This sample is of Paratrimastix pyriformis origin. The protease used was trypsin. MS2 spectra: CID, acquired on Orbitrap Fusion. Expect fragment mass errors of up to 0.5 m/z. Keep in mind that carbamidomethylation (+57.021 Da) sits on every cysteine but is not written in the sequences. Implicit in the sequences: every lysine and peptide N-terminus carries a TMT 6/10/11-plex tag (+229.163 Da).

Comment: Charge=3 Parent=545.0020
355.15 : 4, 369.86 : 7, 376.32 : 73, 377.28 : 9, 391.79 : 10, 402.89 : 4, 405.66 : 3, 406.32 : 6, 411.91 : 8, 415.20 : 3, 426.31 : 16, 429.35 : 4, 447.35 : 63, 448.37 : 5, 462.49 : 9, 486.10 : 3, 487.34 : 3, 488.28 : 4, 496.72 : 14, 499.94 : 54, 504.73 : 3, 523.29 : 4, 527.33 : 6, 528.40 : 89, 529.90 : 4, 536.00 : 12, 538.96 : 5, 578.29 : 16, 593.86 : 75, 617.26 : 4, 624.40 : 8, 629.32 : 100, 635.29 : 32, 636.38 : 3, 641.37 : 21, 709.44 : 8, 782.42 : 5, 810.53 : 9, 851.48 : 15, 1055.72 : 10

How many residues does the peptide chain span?
12 residues long.

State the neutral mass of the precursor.
1631.984 Da. Working: subtract the proton mass 1.00728 from the m/z, then multiply by 3.

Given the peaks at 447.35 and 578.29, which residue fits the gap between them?
Measured gap 130.94 versus residue mass 131.04: a match to methionine (M).

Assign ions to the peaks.
y1 +K 376.32, y2 +A 447.35, y3 +M 578.29, y4 +G 635.29, y5 +F 782.42, y5++ 391.79, y7++ +PL 496.72, b5 641.37, b6++ +P 369.86, b7 +L 851.48, b7++ 426.31, b8++ +F 499.94, b9 +G 1055.72, b9++ 528.40, b10++ +M 593.86, b11++ +A 629.32, y2-H2O 429.35, prec-H2O+++ 538.96, y1 iso1 377.28, y4 iso1 636.38

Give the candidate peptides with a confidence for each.
1. GLVAAPLFGMAK | very high

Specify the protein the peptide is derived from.
Narbonolide/10-deoxymethynolide synthase PikA1 (PAPYR_8948, A0ABQ8U9J5), residues 4649 to 4660.